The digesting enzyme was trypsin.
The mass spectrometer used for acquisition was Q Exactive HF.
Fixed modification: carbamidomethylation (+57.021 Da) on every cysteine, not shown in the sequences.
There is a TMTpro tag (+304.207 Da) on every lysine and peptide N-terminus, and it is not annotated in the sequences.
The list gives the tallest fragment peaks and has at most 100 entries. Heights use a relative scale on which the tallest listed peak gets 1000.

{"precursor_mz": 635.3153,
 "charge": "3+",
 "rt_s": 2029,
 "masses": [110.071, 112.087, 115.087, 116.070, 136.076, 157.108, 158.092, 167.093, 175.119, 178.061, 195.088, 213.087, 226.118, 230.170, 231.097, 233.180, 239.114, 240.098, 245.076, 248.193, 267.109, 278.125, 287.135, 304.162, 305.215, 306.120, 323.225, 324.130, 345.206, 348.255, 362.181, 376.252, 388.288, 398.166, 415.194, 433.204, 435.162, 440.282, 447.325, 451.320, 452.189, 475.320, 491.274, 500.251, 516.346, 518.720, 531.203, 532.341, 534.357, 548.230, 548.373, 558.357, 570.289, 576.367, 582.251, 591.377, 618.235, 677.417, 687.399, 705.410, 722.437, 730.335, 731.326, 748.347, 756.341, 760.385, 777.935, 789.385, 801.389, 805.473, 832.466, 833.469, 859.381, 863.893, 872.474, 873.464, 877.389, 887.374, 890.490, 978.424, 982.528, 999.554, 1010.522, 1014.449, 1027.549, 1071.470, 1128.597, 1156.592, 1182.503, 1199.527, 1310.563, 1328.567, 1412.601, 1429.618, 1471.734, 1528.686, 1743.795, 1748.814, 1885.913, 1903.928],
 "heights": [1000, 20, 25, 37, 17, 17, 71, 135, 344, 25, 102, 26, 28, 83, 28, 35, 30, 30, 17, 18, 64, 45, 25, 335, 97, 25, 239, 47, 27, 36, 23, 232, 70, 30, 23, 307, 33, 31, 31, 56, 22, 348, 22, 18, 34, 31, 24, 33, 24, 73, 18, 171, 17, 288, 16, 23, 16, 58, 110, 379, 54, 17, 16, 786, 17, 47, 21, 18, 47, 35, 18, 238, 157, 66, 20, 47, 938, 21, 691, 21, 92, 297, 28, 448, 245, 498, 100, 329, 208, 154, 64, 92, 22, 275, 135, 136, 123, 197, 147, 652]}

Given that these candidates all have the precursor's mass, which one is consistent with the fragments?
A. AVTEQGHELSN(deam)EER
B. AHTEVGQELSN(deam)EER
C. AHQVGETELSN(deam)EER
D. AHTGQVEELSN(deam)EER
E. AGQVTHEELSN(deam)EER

Answer: A

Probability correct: 99%
Labelled peaks: 110.071 [imm H] | 112.087 [imm R-NH3] | 157.108 [y1-H2O] | 158.092 [y1-NH3] | 167.093 [internal-GH-CO] | 175.119 [y1] | 195.088 [internal-GH] | 213.087 [internal-TE-H2O] | 231.097 [internal-TE] | 239.114 [internal-HE-CO] | 245.076 [internal-N(deam)E] | 267.109 [internal-HE] | 287.135 [y2-NH3] | 304.162 [y2] | 305.215 [tag ion] | 306.120 [internal-GHE-H2O] | 324.130 [internal-GHE] | 348.255 [a1] | 376.252 [b1] | 415.194 [y3-H2O] | 433.204 [y3] | 447.325 [a2] | 452.189 [internal-EQGH] | 475.320 [b2] | 531.203 [y4-NH3] | 548.230 [y4] | 548.373 [a3] | 558.357 [b3-H2O] | 570.289 [b8-NH3++] | 576.367 [b3] | 618.235 [y5-NH3] | 677.417 [a4] | 687.399 [b4-H2O] | 705.410 [b4] | 730.335 [y6-H2O] | 731.326 [y6-NH3] | 748.347 [y6] | 756.341 [y13-NH3++] | 805.473 [a5] | 833.469 [b5] | 859.381 [y7-H2O] | 872.474 [b6-H2O] | 873.464 [b6-NH3] | 877.389 [y7] | 890.490 [b6] | 999.554 [a7] | 1010.522 [b7-NH3] | 1014.449 [y8] | 1027.549 [b7] | 1071.470 [y9] | 1128.597 [a8] | 1156.592 [b8] | 1182.503 [y10-NH3] | 1199.527 [y10] | 1310.563 [y11-H2O] | 1328.567 [y11] | 1412.601 [y12-NH3] | 1429.618 [y12] | 1471.734 [b11] | 1528.686 [y13] | 1903.928 [p]